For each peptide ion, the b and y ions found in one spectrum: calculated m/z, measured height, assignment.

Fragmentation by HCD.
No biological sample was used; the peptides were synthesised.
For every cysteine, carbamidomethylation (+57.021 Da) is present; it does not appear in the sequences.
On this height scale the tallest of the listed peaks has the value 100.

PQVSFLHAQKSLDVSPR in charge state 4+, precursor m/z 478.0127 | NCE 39
BEGIN PEAKS
136.59; 1 = y2^2+
175.12; 26 = y1
226.12; 62 = b2
229.64; 1 = y4^2+
272.17; 29 = y2
325.19; 16 = b3
359.20; 52 = y3
405.22; 5 = b7^2+
408.56; 1 = b11^3+
412.22; 7 = b4
413.23; 6 = y11^3+
440.74; 2 = b8^2+
451.26; 6 = y8^2+
458.27; 100 = y4
504.77; 2 = b9^2+
528.95; 2 = y14^3+
550.81; 4 = y10^2+
559.29; 6 = b5
568.81; 1 = b10^2+
573.30; 72 = y5
619.34; 19 = y11^2+
668.87; 2 = b12^2+
672.37; 5 = b6
675.88; 3 = y12^2+
686.38; 23 = y6
749.41; 3 = y13^2+
773.42; 36 = y7
792.93; 8 = y14^2+
809.43; 2 = b7
880.47; 1 = b8
901.51; 16 = y8
1008.53; 1 = b9
1029.57; 11 = y9
1100.61; 13 = y10
1237.66; 3 = y11
END PEAKS

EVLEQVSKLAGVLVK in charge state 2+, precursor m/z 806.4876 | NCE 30
BEGIN PEAKS
147.11; 100 = y1
229.12; 18 = b2
246.18; 12 = y2
342.20; 11 = b3
359.27; 5 = y3
577.82; 4 = b11^2+
599.30; 6 = b5
627.36; 13 = b12^2+
635.89; 13 = y12^2+
692.43; 30 = y13^2+
698.37; 7 = b6
699.48; 5 = y7
741.97; 5 = y14^2+
914.60; 27 = y9
1013.67; 15 = y10
1141.73; 7 = y11
1154.64; 5 = b11
1270.77; 5 = y12
1383.86; 5 = y13
1465.86; 16 = b14
END PEAKS

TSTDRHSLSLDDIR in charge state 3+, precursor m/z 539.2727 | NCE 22
BEGIN PEAKS
175.12; 1 = y1
189.09; 4 = b2
288.20; 60 = y2
349.66; 3 = b6^2+
359.69; 1 = y6^2+
393.18; 9 = b7^2+
403.23; 2 = y3
405.16; 2 = b4
416.23; 1 = y7^2+
449.72; 13 = b8^2+
459.75; 1 = y8^2+
493.24; 7 = b9^2+
518.26; 5 = y4
528.28; 1 = y9^2+
549.78; 3 = b10^2+
561.26; 1 = b5
606.33; 5 = y10^2+
607.29; 4 = b11^2+
631.34; 3 = y5
663.84; 2 = y11^2+
664.81; 100 = b12^2+
698.32; 3 = b6
714.37; 14 = y12^2+
718.37; 14 = y6
721.35; 1 = b13^2+
757.88; 4 = y13^2+
785.35; 1 = b7
831.46; 3 = y7
898.44; 1 = b8
918.49; 2 = y8
END PEAKS

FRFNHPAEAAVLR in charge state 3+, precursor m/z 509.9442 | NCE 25
BEGIN PEAKS
175.12; 6 = y1
288.20; 2 = y2
351.68; 20 = b5^2+
387.27; 2 = y3
400.20; 3 = b6^2+
413.74; 100 = y8^2+
435.72; 18 = b7^2+
458.31; 7 = y4
482.27; 4 = y9^2+
500.24; 16 = b8^2+
529.35; 15 = y5
535.76; 6 = b9^2+
565.29; 4 = b4
571.28; 6 = b10^2+
612.83; 2 = y11^2+
620.81; 5 = b11^2+
658.39; 27 = y6
677.36; 1 = b12^2+
702.35; 64 = b5
729.43; 16 = y7
826.48; 20 = y8
END PEAKS

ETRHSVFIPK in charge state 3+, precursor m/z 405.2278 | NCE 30
BEGIN PEAKS
147.11; 40 = y1
244.17; 100 = y2
262.63; 16 = b4^2+
306.15; 21 = b5^2+
355.68; 28 = b6^2+
357.25; 4 = y3
387.20; 14 = b3
429.22; 37 = b7^2+
485.76; 10 = b8^2+
504.32; 11 = y4
524.26; 14 = b4
611.29; 17 = b5
710.36; 23 = b6
857.43; 33 = b7
970.51; 8 = b8
END PEAKS

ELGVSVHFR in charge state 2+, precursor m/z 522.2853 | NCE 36
BEGIN PEAKS
175.12; 18 = y1
243.13; 8 = b2
279.66; 3 = y4^2+
300.16; 10 = b3
322.19; 19 = y2
323.18; 13 = y5^2+
372.71; 4 = y6^2+
399.22; 2 = b4
401.22; 8 = y7^2+
435.23; 1 = b8^2+
457.76; 3 = y8^2+
459.25; 36 = y3
486.26; 1 = b5
558.31; 20 = y4
585.32; 1 = b6
645.35; 100 = y5
722.38; 1 = b7
744.42; 11 = y6
801.44; 81 = y7
914.52; 3 = y8
END PEAKS

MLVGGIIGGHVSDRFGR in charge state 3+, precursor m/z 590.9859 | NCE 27
BEGIN PEAKS
175.12; 3 = y1
245.13; 28 = b2
344.20; 5 = b3
401.22; 2 = b4
458.24; 1 = b5
515.76; 2 = y9^2+
535.31; 3 = y4
544.27; 13 = y10^2+
571.33; 2 = b6
600.82; 20 = y11^2+
657.36; 4 = y12^2+
685.87; 13 = y13^2+
714.38; 83 = y14^2+
763.91; 100 = y15^2+
798.45; 1 = b9
820.46; 11 = y16^2+
836.44; 1 = y7
935.51; 1 = b10
END PEAKS

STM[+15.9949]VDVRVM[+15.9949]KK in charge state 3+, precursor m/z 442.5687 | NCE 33
BEGIN PEAKS
147.11; 45 = y1
189.09; 26 = b2
275.21; 21 = y2
336.12; 7 = b3
388.74; 100 = y6^2+
446.26; 20 = y7^2+
495.79; 46 = y8^2+
521.31; 4 = y4
569.31; 47 = y9^2+
619.83; 7 = y10^2+
677.41; 3 = y5
776.48; 11 = y6
891.51; 19 = y7
990.58; 6 = y8
END PEAKS